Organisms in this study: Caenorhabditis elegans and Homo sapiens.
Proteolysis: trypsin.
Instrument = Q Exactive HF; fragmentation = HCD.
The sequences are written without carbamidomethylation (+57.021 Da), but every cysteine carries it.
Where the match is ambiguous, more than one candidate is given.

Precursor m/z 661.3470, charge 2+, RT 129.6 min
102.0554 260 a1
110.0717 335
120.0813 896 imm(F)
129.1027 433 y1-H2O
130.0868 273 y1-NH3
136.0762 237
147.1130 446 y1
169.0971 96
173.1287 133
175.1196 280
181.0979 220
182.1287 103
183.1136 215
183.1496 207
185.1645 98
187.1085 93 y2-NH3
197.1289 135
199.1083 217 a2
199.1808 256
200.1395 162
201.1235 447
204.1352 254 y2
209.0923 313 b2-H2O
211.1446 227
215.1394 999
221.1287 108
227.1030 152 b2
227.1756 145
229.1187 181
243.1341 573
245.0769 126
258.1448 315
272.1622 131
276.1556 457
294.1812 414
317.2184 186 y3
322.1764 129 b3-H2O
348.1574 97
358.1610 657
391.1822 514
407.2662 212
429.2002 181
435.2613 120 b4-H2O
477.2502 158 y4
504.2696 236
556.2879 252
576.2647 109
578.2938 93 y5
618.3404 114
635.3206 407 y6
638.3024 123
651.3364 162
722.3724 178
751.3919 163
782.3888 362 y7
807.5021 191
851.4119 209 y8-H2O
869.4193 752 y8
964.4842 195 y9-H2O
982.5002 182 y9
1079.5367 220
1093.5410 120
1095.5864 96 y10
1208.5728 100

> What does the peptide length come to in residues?
Number of residues: 12.

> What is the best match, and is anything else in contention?
EPLLSFGTCLGK
Confidence in the match: 99%
Lower-ranked matches: n/a

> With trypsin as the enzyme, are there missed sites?
No, none.